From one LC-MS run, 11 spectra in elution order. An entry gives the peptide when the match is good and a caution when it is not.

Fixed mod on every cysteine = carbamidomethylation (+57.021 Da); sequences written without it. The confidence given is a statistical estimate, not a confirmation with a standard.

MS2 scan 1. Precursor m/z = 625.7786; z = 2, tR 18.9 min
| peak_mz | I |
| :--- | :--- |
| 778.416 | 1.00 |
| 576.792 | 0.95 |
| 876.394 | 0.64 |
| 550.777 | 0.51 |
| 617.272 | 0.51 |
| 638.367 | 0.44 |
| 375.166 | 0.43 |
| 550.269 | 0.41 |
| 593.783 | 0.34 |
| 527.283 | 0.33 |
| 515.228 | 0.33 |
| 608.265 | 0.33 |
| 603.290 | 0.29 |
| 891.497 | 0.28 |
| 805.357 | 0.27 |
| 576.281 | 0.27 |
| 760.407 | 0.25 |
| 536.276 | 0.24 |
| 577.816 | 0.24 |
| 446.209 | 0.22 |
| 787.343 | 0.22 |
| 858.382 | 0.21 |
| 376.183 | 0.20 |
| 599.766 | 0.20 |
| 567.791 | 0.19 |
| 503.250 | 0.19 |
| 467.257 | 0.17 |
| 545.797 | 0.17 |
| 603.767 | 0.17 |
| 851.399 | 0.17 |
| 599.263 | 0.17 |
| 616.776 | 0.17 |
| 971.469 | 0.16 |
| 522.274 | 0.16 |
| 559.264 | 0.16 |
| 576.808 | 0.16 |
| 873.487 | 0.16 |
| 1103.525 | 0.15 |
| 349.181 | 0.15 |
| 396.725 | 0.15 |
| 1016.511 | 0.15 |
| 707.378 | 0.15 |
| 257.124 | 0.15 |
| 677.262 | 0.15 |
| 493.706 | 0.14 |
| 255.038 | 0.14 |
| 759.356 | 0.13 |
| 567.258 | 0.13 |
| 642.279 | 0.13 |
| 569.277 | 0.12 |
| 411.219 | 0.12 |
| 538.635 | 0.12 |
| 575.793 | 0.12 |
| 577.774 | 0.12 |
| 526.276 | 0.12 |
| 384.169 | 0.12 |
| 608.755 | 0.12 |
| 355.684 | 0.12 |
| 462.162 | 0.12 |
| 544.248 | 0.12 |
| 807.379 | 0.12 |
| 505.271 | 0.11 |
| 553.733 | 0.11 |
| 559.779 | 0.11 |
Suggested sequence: M(ox)NIAS(ph)PGTVHK (prob. 98%)
Source protein: SNF-related serine/threonine-protein kinase (SNRK, Q9NRH2)
Precursor neutral mass: 1249.543 Da
Fragment assignments:
638.37	y6
805.36	y7
876.39	y8
1103.53	y10
375.17	b3
446.21	b4
467.26	y4-NH3
707.38	y7-H3PO4
787.34	y7-H2O
778.42	y8-H3PO4
858.38	y8-H2O
891.50	y9-H3PO4
971.47	y9-H2O
515.23	b5-H3PO4
576.79	precursor-H3PO4^2
593.78	precursor-CH4SO^2
616.78	precursor-H2O^2
617.27	precursor-NH3^2

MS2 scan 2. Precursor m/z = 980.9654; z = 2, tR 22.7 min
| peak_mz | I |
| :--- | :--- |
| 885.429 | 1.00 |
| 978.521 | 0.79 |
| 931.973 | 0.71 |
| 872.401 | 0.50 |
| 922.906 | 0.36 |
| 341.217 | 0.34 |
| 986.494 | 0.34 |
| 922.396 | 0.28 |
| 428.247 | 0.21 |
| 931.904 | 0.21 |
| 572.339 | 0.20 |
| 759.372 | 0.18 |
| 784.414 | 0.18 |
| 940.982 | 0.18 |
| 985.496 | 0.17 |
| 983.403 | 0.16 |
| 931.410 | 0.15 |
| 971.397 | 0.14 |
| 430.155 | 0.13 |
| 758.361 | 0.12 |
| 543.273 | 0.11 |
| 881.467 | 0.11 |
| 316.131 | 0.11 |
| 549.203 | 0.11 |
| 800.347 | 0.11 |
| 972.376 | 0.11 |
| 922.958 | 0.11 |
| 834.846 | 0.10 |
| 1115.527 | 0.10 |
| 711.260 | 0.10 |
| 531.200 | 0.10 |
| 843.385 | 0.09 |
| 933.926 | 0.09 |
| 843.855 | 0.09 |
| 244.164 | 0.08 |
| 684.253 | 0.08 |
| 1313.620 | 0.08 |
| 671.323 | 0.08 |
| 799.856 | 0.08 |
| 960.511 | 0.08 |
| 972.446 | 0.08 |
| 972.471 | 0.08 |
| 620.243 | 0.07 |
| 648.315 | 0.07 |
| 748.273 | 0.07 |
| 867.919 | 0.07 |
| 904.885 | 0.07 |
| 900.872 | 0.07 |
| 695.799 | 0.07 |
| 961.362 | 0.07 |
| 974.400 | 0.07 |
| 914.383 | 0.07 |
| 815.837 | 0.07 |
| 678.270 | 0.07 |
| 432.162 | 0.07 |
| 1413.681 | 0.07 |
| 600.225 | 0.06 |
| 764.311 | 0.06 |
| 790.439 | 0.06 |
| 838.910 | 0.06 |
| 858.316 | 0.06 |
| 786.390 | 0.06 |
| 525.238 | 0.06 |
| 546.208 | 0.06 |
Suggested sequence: HERPAGPGT(ph)PPPDSGPLAK (prob. 90%)
Source protein: eIF-2-alpha kinase GCN2 (EIF2AK4, Q9P2K8)
Precursor neutral mass: 1959.916 Da
Fragment assignments:
572.34	y6
784.41	y8
881.47	y9
978.52	y10
1313.62	y13
648.32	b6
983.40	b9
815.84	b16^2
872.40	b17^2
960.51	y10-H2O
838.91	y17-H2O^2
885.43	b9-H3PO4
931.97	precursor-H3PO4^2
972.45	precursor-NH3^2

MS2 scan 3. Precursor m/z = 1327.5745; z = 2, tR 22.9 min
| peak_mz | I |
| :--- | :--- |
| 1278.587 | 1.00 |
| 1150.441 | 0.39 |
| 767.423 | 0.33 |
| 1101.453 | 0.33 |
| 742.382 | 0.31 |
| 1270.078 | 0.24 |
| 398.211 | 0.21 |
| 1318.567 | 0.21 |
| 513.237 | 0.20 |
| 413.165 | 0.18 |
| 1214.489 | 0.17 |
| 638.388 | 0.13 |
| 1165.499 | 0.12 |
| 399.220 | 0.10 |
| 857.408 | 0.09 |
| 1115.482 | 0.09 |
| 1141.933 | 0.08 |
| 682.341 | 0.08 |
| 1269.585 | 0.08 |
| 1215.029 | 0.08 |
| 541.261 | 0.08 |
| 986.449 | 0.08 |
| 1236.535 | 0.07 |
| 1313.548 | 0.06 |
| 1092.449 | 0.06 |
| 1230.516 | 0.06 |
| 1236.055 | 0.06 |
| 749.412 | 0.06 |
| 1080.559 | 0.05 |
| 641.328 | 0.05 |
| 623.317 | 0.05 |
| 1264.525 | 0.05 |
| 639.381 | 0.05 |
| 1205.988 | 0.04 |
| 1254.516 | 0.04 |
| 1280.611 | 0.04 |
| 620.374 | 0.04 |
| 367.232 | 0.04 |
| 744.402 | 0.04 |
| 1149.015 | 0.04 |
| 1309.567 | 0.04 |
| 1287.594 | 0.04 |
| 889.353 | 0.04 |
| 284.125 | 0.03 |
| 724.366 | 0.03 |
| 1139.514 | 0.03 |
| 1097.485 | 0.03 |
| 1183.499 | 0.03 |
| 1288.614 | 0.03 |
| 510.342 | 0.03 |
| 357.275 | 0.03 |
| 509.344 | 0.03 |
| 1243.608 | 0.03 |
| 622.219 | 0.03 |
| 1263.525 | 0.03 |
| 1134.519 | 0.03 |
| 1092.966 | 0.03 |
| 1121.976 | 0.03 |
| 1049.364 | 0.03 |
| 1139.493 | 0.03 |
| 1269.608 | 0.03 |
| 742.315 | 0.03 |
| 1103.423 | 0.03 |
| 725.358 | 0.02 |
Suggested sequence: LLKPGEEPSEYT(ph)DEEDTKDHNK (prob. 95%)
Source protein: Membrane-associated progesterone receptor component 2 (PGRMC2, O15173)
Precursor neutral mass: 2653.134 Da
Fragment assignments:
398.21	y3
513.24	y4
641.33	y5
742.38	y6
857.41	y7
986.45	y8
1115.48	y9
1230.52	y10
1150.44	y19^2
1214.49	y20^2
509.34	b5
638.39	b6
767.42	b7
1080.56	b10
1243.61	b11
1254.52	b21^2
623.32	y5-H2O
724.37	y6-H2O
725.36	y6-NH3
1097.49	y9-H2O
1313.55	y11-H3PO4
1101.45	y19-H3PO4^2
1141.93	y19-NH3^2
1165.50	y20-H3PO4^2
1205.99	y20-NH3^2
620.37	b6-H2O
749.41	b7-H2O
1278.59	precursor-H3PO4^2
1318.57	precursor-H2O^2
284.13	internal PGE
413.17	internal PGEE

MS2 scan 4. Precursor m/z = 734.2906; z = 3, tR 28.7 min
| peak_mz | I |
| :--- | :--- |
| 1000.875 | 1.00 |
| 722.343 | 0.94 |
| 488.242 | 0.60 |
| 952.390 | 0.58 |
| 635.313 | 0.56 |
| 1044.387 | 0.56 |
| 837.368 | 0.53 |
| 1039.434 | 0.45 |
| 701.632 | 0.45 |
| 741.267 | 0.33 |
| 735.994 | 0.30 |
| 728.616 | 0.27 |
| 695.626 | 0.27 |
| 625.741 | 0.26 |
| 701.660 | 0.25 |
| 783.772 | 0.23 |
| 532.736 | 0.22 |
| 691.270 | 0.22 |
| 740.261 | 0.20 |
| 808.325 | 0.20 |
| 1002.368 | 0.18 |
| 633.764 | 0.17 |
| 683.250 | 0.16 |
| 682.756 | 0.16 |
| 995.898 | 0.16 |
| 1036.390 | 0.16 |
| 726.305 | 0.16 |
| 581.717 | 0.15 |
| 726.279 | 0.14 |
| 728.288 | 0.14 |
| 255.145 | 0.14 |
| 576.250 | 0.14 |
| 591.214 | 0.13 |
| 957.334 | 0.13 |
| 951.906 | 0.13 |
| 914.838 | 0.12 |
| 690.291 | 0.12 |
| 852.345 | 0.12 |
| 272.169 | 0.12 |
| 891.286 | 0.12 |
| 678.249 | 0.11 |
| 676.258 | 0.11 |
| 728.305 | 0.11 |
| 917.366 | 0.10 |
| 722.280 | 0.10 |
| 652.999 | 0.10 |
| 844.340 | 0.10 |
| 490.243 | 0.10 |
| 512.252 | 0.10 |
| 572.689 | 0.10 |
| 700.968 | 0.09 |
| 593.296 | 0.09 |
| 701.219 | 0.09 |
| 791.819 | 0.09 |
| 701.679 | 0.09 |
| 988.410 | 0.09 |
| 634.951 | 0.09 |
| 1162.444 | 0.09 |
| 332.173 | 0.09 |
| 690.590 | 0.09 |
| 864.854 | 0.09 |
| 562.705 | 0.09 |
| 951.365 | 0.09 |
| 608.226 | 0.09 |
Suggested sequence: LSS(ph)SDRYSDASDDSFSEPR (prob. 40%) or LSSSDRYS(ph)DASDDSFSEPR (prob. 35%) or LSSS(ph)DRYSDASDDSFSEPR (prob. 15%) or LS(ph)SSDRYSDASDDSFSEPR (prob. 5%)
Source protein: CTP synthase 2 (CTPS2, Q9NRF8)
Precursor neutral mass: 2199.850 Da
Fragment assignments, taking the likeliest candidate:
272.17	y2
488.24	y4
635.31	y5
722.34	y6
837.37	y7
952.39	y8
1039.43	y9
917.37	y16^2
1000.88	y17^2
1044.39	y18^2
726.28	b6
1162.44	b10
581.72	b10^2
682.76	b12^2
740.26	b13^2
783.77	b14^2
255.15	y2-NH3
864.85	y15-H2O^2
951.91	y17-H3PO4^2
532.74	b10-H3PO4^2
576.25	b11-H3PO4^2
633.76	b12-H3PO4^2
691.27	b13-H3PO4^2
808.33	b15-H3PO4^2
701.63	precursor-H3PO4^3
728.29	precursor-H2O^3
728.62	precursor-NH3^3

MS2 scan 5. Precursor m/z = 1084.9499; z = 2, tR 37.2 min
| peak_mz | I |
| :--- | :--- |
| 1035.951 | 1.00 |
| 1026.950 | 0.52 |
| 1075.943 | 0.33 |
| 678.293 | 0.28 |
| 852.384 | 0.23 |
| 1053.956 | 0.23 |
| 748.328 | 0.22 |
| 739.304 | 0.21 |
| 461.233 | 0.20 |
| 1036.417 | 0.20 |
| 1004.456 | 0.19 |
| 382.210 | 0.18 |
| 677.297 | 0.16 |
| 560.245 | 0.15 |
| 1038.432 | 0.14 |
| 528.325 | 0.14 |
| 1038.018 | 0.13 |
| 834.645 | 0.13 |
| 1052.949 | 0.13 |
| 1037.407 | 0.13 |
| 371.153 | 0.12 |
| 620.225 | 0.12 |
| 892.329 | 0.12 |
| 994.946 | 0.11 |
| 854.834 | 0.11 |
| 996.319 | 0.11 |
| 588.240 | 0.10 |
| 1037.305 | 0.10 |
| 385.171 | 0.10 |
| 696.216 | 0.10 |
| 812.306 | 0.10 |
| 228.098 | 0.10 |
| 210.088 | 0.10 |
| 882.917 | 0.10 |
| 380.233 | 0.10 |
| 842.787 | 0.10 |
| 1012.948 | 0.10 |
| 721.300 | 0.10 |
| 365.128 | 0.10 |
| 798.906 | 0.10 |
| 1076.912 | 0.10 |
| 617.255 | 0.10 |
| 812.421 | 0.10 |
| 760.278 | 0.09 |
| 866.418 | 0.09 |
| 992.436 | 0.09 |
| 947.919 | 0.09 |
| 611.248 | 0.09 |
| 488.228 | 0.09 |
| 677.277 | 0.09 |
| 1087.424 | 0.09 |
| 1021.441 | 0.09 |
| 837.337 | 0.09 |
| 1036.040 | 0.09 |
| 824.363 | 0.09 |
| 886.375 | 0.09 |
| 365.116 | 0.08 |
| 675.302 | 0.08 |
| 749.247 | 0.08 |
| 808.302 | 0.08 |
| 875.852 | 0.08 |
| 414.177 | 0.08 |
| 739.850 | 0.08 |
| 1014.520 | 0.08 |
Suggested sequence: KS(ph)SLDSNSSEMAIMM(ox)GADAK (prob. 35%) or KSS(ph)LDSNSSEMAIM(ox)MGADAK (prob. 25%) or KS(ph)SLDSNSSEMAIM(ox)MGADAK (prob. 20%)
Precursor neutral mass: 2167.885 Da
Fragment assignments, taking the likeliest candidate:
461.23	y5
739.30	y7
852.38	y8
837.34	y16^2
611.25	b5
812.31	b7
854.83	b15^2
675.30	y7-CH4SO
721.30	y7-H2O
365.13	b3-H2O
1035.95	precursor-H3PO4^2
1075.94	precursor-H2O^2

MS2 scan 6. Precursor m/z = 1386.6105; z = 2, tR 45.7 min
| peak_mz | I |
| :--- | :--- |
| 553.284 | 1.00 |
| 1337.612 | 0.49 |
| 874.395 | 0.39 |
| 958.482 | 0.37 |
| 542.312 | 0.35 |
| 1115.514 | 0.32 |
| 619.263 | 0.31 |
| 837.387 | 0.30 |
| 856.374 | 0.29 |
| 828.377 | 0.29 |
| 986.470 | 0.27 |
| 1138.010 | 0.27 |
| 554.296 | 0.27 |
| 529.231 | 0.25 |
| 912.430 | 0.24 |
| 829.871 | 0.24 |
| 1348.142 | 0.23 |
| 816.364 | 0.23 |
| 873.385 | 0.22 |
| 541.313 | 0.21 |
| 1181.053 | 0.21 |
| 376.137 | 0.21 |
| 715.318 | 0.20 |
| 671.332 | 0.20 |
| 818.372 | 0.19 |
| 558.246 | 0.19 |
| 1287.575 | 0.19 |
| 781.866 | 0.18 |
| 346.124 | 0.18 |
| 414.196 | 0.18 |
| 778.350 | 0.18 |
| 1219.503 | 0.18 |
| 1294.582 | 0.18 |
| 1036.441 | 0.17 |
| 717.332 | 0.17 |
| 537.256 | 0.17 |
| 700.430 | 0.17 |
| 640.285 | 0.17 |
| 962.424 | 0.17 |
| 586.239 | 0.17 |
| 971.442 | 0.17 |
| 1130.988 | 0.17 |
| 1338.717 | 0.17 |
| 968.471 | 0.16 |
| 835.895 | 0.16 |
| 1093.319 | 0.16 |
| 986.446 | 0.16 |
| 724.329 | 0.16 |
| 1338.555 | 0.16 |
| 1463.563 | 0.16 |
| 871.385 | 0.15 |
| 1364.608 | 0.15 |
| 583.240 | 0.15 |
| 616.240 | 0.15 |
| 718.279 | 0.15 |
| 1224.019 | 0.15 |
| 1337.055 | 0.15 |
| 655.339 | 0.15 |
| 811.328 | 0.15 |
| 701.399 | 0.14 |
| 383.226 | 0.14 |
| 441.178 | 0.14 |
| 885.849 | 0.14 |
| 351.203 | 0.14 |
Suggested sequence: TSVLGGGEDGIEPVS(ph)PPEGMTEPGHSR (prob. 90%)
Source protein: Nuclear receptor corepressor 2 (NCOR2, Q9Y618)
Precursor neutral mass: 2771.206 Da
Fragment assignments:
553.28	y5
971.44	y9
1294.58	y12
1036.44	y19^2
816.36	b9
873.39	b10
986.47	b11
1115.51	b12
383.23	b4-H2O
554.30	b7-H2O
968.47	b11-H2O
958.48	a11
1337.61	precursor-H3PO4^2

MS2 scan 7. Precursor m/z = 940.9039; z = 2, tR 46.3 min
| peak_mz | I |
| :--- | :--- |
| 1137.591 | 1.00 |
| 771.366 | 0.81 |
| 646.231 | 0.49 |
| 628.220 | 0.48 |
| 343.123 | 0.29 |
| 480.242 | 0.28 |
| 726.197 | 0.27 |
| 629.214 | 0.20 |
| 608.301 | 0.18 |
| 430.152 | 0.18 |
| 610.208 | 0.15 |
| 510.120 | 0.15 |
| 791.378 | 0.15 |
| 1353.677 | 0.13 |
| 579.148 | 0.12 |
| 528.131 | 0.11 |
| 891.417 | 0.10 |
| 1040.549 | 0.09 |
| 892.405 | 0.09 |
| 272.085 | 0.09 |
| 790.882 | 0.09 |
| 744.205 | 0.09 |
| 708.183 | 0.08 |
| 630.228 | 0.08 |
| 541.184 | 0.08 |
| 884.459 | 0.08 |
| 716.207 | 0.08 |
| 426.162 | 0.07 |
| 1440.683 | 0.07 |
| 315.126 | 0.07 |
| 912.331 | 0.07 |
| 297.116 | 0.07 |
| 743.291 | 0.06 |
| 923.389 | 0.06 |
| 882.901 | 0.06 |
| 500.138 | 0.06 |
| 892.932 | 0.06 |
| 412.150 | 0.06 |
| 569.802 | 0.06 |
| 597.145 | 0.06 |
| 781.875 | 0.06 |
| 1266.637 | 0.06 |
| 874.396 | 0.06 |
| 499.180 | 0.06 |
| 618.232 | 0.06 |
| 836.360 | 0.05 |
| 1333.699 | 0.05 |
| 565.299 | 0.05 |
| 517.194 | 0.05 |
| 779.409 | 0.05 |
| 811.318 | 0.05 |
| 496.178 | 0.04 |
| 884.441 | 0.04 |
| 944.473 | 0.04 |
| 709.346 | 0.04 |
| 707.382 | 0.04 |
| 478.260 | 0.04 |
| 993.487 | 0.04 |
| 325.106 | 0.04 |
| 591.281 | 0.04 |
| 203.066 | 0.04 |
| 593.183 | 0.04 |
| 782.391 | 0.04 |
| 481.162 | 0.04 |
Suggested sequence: SDS(ph)ASSEPVGIYQGFEK (prob. 90%) or S(ph)DSASSEPVGIYQGFEK (prob. 5%)
Source protein: Protein kinase C delta type (PRKCD, Q05655)
Precursor neutral mass: 1879.793 Da
Fragment assignments, taking the likeliest candidate:
480.24	y4
608.30	y5
771.37	y6
884.46	y7
1040.55	y9
1137.59	y10
1266.64	y11
1353.68	y12
1440.68	y13
203.07	b2
528.13	b5
744.21	b7
591.28	y5-NH3
790.88	y15-H3PO4^2
272.09	b3-H3PO4
343.12	b4-H3PO4
430.15	b5-H3PO4
510.12	b5-H2O
517.19	b6-H3PO4
597.15	b6-H2O
646.23	b7-H3PO4
726.20	b7-H2O
743.29	b8-H3PO4
500.14	a5
716.21	a7
791.38	y15-H3PO4^2 M+1

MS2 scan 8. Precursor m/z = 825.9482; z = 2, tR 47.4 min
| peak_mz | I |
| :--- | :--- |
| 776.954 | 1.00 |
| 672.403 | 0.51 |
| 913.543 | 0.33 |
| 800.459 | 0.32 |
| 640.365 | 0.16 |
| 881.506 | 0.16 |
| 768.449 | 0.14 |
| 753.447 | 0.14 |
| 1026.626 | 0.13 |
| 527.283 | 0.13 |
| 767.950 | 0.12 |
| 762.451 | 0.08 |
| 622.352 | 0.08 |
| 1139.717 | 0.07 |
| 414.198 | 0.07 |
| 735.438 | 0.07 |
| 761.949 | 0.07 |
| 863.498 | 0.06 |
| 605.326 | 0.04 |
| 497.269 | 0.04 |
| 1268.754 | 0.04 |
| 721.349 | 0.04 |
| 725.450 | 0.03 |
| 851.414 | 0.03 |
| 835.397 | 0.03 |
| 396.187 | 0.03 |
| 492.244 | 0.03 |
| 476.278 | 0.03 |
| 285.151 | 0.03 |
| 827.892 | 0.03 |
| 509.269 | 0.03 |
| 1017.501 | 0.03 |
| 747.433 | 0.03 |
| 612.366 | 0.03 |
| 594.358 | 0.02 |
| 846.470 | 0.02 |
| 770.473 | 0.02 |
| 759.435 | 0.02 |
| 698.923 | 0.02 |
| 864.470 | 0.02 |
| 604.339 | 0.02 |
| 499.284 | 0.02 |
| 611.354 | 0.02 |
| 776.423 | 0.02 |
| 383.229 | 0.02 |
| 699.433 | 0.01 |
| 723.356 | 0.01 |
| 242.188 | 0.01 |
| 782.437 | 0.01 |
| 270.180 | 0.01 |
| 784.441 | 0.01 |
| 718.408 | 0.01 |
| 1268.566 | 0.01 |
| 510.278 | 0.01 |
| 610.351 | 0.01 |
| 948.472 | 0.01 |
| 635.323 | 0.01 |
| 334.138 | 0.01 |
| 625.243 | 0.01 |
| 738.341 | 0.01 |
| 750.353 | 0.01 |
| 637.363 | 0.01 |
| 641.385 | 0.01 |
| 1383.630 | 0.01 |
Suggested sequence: S(ph)SKELLLQPVTISR (prob. 90%) or SS(ph)KELLLQPVTISR (prob. 10%)
Source protein: Actin-related protein 2/3 complex subunit 4 (ARPC4, P59998)
Precursor neutral mass: 1649.882 Da
Fragment assignments, taking the likeliest candidate:
476.28	y4
672.40	y6
800.46	y7
913.54	y8
1026.63	y9
1139.72	y10
1268.75	y11
698.92	y12^2
738.34	b6
851.41	b7
285.15	b3-H3PO4
414.20	b4-H3PO4
527.28	b5-H3PO4
640.37	b6-H3PO4
753.45	b7-H3PO4
881.51	b8-H3PO4
776.95	precursor-H3PO4^2

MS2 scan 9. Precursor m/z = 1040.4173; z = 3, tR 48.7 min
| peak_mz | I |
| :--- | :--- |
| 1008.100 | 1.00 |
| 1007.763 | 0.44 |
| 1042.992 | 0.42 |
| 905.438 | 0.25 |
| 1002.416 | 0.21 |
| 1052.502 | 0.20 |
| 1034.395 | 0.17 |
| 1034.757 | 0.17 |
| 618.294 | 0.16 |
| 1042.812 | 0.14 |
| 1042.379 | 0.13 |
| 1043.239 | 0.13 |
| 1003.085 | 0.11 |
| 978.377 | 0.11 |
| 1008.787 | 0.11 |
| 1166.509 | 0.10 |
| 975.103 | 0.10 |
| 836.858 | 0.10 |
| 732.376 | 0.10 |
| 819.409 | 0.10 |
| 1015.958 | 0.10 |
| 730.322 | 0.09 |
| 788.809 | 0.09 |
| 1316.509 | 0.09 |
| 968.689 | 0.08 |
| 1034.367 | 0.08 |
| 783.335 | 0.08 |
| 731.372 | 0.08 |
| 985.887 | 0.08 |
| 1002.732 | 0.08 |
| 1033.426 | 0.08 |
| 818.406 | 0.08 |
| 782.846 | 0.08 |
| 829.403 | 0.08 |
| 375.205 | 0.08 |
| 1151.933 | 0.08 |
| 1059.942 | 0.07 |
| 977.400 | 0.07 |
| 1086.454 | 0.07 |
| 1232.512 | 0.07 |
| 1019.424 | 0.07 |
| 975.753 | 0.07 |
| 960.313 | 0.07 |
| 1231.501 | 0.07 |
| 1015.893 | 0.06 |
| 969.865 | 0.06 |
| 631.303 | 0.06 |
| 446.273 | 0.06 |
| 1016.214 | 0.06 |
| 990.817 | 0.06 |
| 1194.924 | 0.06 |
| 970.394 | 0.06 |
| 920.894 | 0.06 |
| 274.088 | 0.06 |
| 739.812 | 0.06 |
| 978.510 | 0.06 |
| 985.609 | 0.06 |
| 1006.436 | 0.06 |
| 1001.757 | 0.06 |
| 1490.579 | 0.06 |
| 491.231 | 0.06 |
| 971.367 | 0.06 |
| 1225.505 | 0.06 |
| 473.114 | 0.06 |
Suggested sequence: LEDSEVRS(ph)VASNQS(ph)EM(ox)EFSSLQDMPK (prob. 35%) or LEDSEVRS(ph)VAS(ph)NQSEM(ox)EFSSLQDMPK (prob. 30%) or LEDS(ph)EVRSVAS(ph)NQSEM(ox)EFSSLQDMPK (prob. 10%) or LEDS(ph)EVRSVASNQS(ph)EM(ox)EFSSLQDMPK (prob. 5%)
Source protein: Cell cycle and apoptosis regulator protein 2 (CCAR2, Q8N163)
Precursor neutral mass: 3118.230 Da
Fragment assignments, taking the likeliest candidate:
375.21	y3
618.29	y5
731.37	y6
818.41	y7
905.44	y8
1052.50	y9
977.40	y16^2
1002.73	y25^3
829.40	b7
1166.51	b10
969.87	b16^2
1034.40	b17^2
978.38	b8-H2O
739.81	b13-NH3^2
782.85	b14-H3PO4^2
1007.76	precursor-H3PO4^3
1034.76	precursor-NH3^3
1008.10	precursor-H3PO4^3 M+1

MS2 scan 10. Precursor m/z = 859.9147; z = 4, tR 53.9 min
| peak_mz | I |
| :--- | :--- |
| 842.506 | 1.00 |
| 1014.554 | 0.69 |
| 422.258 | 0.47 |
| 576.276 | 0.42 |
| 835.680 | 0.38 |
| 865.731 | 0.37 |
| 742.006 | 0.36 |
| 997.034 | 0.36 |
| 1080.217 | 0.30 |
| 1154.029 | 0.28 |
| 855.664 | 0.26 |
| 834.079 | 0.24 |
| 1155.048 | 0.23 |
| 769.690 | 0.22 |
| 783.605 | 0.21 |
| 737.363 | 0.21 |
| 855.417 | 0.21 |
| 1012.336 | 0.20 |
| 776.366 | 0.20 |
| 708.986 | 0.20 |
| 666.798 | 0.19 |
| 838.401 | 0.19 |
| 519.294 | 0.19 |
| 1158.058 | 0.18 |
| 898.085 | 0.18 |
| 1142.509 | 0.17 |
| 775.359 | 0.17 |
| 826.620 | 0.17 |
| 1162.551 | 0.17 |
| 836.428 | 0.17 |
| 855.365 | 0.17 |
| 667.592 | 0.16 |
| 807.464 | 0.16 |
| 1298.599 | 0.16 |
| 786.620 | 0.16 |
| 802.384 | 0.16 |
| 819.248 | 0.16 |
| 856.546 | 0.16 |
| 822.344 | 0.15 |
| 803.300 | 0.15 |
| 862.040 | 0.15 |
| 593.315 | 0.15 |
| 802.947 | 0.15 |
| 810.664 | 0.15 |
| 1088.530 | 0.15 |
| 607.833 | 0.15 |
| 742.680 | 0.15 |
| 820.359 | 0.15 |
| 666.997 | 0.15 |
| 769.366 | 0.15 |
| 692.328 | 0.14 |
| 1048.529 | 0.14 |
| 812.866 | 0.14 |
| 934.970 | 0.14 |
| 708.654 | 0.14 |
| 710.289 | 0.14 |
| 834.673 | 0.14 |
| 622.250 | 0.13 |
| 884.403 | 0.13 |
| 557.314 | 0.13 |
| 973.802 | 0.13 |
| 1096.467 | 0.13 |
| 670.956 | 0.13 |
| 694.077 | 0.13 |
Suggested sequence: S(ph)PGCRPLPSAGSPTPTTHEIVTVGDPLLSSGLR (prob. 55%) or SPGCRPLPSAGS(ph)PTPTTHEIVTVGDPLLSSGLR (prob. 20%) or SPGCRPLPS(ph)AGSPTPTTHEIVTVGDPLLSSGLR (prob. 5%)
Source protein: Histone-lysine N-methyltransferase 2A (KMT2A, Q03164)
Precursor neutral mass: 3435.630 Da
Fragment assignments, taking the likeliest candidate:
842.51	y8
1014.55	y10
557.31	y11^2
607.83	y12^2
670.96	b19^3
708.65	b20^3
775.36	b22^3
865.73	b25^3
898.09	b26^3
1154.03	b22-NH3^2
855.42	precursor-H2O^4
855.66	precursor-NH3^4
708.99	b20^3 M+1

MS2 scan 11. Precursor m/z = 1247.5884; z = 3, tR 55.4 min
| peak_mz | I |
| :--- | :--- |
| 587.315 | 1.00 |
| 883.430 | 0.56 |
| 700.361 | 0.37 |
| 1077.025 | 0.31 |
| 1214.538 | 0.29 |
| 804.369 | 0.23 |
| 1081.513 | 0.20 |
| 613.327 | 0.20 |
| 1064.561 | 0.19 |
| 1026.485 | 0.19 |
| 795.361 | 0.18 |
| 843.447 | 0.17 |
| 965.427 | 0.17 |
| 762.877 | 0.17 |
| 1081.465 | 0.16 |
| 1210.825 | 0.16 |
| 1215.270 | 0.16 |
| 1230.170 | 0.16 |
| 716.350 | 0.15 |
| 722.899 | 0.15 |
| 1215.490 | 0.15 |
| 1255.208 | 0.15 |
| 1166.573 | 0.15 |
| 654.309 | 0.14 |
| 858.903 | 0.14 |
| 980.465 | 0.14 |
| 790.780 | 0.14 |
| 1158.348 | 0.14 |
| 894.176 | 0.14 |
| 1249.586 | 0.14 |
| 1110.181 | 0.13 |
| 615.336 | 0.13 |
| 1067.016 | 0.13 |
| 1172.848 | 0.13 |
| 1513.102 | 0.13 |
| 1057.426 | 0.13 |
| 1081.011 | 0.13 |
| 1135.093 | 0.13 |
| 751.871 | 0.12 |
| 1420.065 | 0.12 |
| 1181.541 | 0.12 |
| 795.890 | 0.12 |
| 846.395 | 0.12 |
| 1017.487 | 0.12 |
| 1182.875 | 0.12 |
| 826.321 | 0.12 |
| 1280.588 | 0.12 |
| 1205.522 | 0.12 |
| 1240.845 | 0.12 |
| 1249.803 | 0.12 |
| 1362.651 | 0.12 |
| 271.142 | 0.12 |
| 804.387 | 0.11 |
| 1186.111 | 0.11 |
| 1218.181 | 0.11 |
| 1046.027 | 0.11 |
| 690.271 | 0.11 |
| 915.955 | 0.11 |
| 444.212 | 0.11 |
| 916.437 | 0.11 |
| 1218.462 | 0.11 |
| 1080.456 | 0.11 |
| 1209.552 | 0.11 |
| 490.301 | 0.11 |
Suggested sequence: AMVADNSLYDPESPVTPSTPGSPPVS(ph)PGPLSPGGTPGK (prob. 45%) or AMVADNSLYDPESPVTPSTPGS(ph)PPVSPGPLSPGGTPGK (prob. 5%)
Precursor neutral mass: 3739.743 Da
Fragment assignments, taking the likeliest candidate:
613.33	y7
700.36	y8
1064.56	y12
762.88	y16^2
883.43	y19^2
965.43	b9
1080.46	b10
1214.54	y13-NH3
1017.49	y22-NH3^2

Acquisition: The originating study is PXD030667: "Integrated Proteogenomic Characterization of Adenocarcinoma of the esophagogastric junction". Sampled organism(s): Homo sapiens. The peptides come from proteins digested with trypsin. Acquisition instrument: autoflex.